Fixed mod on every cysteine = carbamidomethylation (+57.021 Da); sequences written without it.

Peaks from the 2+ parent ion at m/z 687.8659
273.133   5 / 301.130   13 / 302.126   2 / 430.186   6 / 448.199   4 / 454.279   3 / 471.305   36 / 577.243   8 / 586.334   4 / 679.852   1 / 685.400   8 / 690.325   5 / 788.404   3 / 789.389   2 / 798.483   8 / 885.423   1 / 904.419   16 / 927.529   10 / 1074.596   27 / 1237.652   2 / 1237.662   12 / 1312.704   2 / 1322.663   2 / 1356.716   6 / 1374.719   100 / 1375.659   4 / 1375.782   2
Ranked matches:
1. HYFELVDPAKR [high]
Mods: none; Bonds covered: 7 of 10; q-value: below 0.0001; Stretches of unproven order: P8-R11
Ions assigned: 1374.719: prec, 471.305: y4, 1074.596: y9, 904.419: b7, 301.130: b2, 1237.662: y10, 927.529: y8, 798.483: y7, 577.243: b4, 685.400: y6, 430.186: b3-H2O, 690.325: b5, 273.133: a2, 586.334: y5, 448.199: b3, 454.279: y4-NH3, 789.389: b6

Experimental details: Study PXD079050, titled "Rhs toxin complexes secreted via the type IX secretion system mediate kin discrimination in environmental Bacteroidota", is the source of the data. This sample is of Chryseobacterium nematophagum origin. Sample details: material: culture supernatant (secreted proteins); time: overnight culture; extract: TCA precipitation. The proteins had been digested by trypsin. Spectrometer: timsTOF HT.